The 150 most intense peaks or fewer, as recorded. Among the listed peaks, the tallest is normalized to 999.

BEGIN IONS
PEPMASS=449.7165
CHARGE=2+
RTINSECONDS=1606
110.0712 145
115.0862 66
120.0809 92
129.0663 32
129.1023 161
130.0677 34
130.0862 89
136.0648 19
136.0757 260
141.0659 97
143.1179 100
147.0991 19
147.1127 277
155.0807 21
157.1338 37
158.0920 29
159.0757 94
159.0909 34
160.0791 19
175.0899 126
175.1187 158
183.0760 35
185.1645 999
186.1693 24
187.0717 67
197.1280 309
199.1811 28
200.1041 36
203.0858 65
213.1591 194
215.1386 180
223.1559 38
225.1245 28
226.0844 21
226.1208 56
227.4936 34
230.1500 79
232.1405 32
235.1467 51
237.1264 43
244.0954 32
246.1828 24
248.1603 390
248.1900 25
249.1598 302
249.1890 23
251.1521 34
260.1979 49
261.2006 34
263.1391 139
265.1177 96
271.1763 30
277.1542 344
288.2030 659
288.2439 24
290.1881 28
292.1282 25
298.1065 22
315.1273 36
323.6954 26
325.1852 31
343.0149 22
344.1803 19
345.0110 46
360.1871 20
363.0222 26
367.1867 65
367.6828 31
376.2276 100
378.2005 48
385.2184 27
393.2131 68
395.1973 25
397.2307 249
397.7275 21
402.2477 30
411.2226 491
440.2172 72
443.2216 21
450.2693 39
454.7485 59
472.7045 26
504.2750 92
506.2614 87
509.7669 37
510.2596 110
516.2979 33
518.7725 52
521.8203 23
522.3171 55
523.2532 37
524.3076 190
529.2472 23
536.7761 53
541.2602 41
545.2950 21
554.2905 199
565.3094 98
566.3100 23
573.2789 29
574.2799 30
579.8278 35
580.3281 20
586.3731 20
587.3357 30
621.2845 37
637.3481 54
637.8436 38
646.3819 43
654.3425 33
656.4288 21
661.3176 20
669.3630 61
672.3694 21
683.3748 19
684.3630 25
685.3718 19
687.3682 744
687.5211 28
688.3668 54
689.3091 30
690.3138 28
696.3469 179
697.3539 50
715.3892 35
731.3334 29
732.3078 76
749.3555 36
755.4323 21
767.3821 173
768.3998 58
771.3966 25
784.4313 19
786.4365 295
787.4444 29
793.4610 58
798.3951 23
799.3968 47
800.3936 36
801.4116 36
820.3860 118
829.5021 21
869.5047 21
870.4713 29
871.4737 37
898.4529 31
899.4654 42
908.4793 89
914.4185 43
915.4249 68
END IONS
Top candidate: MAMYNLR 99%
Mods: none | Elemental formula: C38H63N11O10S2 | Calculated mass: 897.4201 Da | Precursor error: -1.8 ppm | Share of listed intensity explained: 15% | Bond coverage: 6 of 6 | Observed mass: 897.418 Da | Stretches of unproven order: none
Matched peaks: Y immonium = 136.0757, y1-NH3+ = 158.0920, a2+ = 175.0899, y1+ = 175.1187, b2+ = 203.0858, y2-NH3+ = 271.1763, y2+ = 288.2030, y3-NH3+ = 385.2184, y3+ = 402.2477, y4+ = 565.3094, y4+ 13C = 566.3100, y5+ = 696.3469, y5+ 13C = 697.3539, y6+ = 767.3821
Probable co-eluting peptide: IVYLYTK (2+), giving y1+ = 147.1127, b2+ = 213.1591, y2+ = 248.1603, y3+ = 411.2226, y4+ = 524.3076, y5+ = 687.3682, y6+ = 786.4365

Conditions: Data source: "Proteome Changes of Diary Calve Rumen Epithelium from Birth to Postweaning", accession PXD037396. Species of origin: Bos taurus. Sample conditions: strain: Holstein; material: rumen epithelium. Digested with trypsin. Fragmentation by HCD; spectra measured on Q Exactive HF.